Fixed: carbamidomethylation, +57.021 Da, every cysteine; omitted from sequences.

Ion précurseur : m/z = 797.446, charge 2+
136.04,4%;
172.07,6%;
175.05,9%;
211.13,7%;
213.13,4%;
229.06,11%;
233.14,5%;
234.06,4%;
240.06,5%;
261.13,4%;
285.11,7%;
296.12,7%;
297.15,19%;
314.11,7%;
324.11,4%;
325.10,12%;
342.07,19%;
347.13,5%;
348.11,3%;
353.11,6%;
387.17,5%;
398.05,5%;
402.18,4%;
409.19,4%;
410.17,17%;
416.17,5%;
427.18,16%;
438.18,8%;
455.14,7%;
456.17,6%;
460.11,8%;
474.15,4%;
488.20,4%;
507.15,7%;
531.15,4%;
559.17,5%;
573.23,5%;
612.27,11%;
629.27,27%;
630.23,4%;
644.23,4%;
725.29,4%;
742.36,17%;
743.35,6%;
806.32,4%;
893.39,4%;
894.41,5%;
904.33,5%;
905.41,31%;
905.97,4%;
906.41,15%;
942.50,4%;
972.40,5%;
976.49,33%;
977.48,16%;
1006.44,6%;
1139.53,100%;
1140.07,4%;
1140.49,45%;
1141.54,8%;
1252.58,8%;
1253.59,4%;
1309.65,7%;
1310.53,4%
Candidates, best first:
- IGNGIYAYLPLMLR	99%
Calculated monoisotopic mass: 1592.8749 Da
Explained intensity: 57%
Backbone bonds with an ion: 8 of 13
Neutral mass: 1592.877 Da
Fragment assignments: 1139.53: y9, 976.49: y8, 905.41: y7, 629.27: y5, 342.07: b4, 742.36: y6, 977.48: y8+i, 427.18: a5, 325.10: b4-NH3, 612.27: y5-NH3, 175.05: y1, 438.18: b5-NH3, 1252.58: y10, 1309.65: y11, 314.11: a4, 285.11: b3, 455.14: b5, 743.35: y6+i, 1310.53: y11+i, 725.29: y6-NH3, 136.04: Y immonium, 1253.59: y10+i, 402.18: y3-NH3, 324.11: b4-H2O, 630.23: y5+i

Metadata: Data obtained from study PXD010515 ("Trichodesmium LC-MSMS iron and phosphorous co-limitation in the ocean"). Material from Trichodesmium erythraeum IMS101 was analysed. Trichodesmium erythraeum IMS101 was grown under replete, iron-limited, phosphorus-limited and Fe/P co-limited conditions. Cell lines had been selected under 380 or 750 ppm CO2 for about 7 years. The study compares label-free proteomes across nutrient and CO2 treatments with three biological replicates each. Sample conditions: strain: IMS101. Cleaved with trypsin. The instrument used was Orbitrap Fusion. MS2 resolution: low (0.5 m/z tolerance).